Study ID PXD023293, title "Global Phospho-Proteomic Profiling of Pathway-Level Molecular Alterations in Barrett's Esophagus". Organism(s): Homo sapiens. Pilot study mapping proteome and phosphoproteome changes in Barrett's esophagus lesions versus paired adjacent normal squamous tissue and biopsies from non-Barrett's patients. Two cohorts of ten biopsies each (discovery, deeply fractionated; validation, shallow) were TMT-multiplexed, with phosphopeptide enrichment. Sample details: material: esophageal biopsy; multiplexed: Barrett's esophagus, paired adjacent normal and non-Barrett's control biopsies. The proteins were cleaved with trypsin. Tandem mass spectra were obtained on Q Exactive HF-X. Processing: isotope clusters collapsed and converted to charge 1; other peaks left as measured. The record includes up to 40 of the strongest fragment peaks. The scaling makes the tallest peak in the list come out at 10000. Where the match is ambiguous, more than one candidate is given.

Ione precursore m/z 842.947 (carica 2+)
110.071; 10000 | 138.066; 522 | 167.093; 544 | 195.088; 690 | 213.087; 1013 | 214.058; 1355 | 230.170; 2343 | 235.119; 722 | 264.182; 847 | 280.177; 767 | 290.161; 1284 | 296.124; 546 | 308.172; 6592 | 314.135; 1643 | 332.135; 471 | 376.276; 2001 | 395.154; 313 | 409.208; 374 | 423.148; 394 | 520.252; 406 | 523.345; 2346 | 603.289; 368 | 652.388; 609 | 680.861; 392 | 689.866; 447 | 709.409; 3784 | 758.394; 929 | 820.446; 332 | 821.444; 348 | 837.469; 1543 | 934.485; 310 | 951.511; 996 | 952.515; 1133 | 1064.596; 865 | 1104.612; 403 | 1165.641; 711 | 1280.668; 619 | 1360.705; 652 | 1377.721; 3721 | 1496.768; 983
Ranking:
#1 LGHPDTLNQGEFK[TMT6plex], probability 0.99
PTMs: a TMT 6/10/11-plex tag on K13 | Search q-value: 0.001 | Organism: Homo sapiens
Labelled peaks:
mz,ion
110.071,immonium H
308.172,b3
709.409,y4
1377.721,y10
523.345,y2
230.170,whole tag
376.276,y1
314.135,internal PDT
837.469,y5
290.161,b3-H2O
952.515,y6 iso1
213.087,internal PD
951.511,y6
1496.768,y11-H2O
1064.596,y7
280.177,a3
235.119,internal HP
1165.641,y8
195.088,internal GH
1360.705,y10-NH3
1280.668,y9
652.388,y3
296.124,internal PDT-H2O
167.093,internal GH-CO
520.252,b5
603.289,b6-H2O
821.444,y5-NH3 iso1
820.446,y5-NH3
934.485,y6-NH3